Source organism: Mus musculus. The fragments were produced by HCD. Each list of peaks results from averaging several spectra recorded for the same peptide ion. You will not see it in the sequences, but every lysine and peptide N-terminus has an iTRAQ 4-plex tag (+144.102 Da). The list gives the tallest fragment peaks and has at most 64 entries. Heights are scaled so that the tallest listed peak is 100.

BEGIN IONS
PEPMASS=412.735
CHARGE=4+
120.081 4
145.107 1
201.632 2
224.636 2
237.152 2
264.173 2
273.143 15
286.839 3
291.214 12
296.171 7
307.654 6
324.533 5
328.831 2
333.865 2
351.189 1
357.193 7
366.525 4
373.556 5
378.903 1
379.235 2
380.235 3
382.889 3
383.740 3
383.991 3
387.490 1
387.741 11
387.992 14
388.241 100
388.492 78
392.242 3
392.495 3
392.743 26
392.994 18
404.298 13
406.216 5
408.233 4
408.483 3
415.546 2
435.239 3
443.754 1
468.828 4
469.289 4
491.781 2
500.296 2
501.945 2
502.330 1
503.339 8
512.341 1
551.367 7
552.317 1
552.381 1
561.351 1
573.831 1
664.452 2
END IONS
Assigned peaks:
* 291.214 = y1
* 404.298 = y2
* 551.367 = y3
* 664.452 = y4
* 468.828 = y5 2+
* 273.143 = b3 2+
* 328.831 = b5 3+
* 366.525 = b6 3+
* 415.546 = b7 3+
* 503.339 = y6-H3PO4 2+
* 307.654 = b4-H3PO4 2+
* 443.754 = b5-H3PO4 2+
* 500.296 = b6-H3PO4 2+
* 573.831 = b7-H3PO4 2+
* 388.241 = p-H3PO4 4+
* 408.233 = p-H2O 4+
* 408.483 = p-NH3 4+
* 120.081 = imm. F
* 145.107 = tag ion
* 388.492 = p-H3PO4 4+ isotope
Peptide: REDS(ph)KLFLK
Conf.: 0.99
Could also be: none close
Chemical formula: C63[13C]9H123N17[15N]3O21P
Calculated monoisotopic mass: 1646.9122 Da
Bonds covered: 6 of 8
Order not shown by the fragments: R1-D3